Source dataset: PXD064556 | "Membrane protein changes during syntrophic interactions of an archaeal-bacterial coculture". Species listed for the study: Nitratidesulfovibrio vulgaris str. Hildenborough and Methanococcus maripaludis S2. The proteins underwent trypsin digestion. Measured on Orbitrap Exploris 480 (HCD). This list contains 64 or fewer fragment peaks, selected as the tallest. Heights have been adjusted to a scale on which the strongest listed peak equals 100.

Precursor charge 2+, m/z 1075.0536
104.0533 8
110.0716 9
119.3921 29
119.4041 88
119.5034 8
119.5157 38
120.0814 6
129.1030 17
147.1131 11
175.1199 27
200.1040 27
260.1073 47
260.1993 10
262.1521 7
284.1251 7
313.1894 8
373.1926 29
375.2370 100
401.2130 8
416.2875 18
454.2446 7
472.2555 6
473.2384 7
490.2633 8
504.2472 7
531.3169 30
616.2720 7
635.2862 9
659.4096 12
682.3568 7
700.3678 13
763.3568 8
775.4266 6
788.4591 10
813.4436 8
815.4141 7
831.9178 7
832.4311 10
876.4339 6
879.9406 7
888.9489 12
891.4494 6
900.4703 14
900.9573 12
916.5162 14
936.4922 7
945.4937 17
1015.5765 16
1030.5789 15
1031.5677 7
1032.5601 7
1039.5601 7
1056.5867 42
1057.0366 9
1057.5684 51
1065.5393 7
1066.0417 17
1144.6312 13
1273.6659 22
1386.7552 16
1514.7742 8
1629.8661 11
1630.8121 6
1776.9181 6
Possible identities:
#1 MQLFDQLEEVQEKN(deam)GVIK: confident, 99%
Mods: deamidation on N14
Chemical formula: C94H153N23O32S
Calculated monoisotopic mass: 2148.0773 Da
Precursor mass error: +7.2 ppm
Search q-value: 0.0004
Protein: Small ribosomal subunit protein bS1 (rpsA, Q726F8)
Position in protein: 108-125
Protein's organism: Nitratidesulfovibrio vulgaris
Residues whose order the peaks leave open: M1-Q2, G15-V16
What each peak is: [(104.0533, "imm(M)"), (120.0814, "imm(F)"), (129.1030, "y1-H2O"), (147.1131, "y1"), (260.1073, "b2"), (260.1993, "y2"), (373.1926, "b3"), (416.2875, "y4"), (504.2472, "int QLFD"), (531.3169, "y5"), (635.2862, "b5"), (659.4096, "y6"), (763.3568, "b6"), (788.4591, "y7"), (815.4141, "y14++"), (876.4339, "b7"), (879.9406, "y15-H2O++"), (888.9489, "y15++"), (916.5162, "y8"), (936.4922, "y16-H2O++"), (945.4937, "y16++"), (1015.5765, "y9"), (1066.0417, "parent-H2O++"), (1144.6312, "y10"), (1273.6659, "y11"), (1386.7552, "y12"), (1776.9181, "y15")]